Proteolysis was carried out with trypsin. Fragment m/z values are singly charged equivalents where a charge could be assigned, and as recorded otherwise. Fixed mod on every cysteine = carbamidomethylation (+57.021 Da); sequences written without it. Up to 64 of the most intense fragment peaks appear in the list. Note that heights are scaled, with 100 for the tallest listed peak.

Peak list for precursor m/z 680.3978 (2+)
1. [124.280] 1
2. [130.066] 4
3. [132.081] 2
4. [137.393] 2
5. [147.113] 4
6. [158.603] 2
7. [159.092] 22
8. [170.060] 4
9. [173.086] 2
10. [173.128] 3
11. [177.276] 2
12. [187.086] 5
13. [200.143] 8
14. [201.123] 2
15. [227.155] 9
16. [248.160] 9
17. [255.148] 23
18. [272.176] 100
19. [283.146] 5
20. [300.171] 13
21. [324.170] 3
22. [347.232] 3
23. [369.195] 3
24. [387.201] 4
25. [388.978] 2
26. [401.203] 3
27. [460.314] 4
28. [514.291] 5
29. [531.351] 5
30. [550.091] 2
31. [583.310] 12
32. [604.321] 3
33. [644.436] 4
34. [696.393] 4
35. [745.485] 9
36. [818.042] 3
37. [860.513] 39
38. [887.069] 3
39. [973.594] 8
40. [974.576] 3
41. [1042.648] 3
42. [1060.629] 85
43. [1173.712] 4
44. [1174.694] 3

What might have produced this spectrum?
WISLN(+0.98)TLALVTK
Estimated confidence: very high, 99%
Alternative assignments: -

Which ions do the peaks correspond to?
147.113 → y1
248.160 → y2
347.232 → y3
460.314 → y4
531.351 → y5
644.436 → y6
745.485 → y7
860.513 → y8
973.594 → y9
1060.629 → y10
1173.712 → y11
300.171 → b2
387.201 → b3
369.195 → b3-H2O
272.176 → a2
173.128 → int(IS-CO)
201.123 → int(IS)
401.203 → int(N(+0.98)TLA)
159.092 → immonium W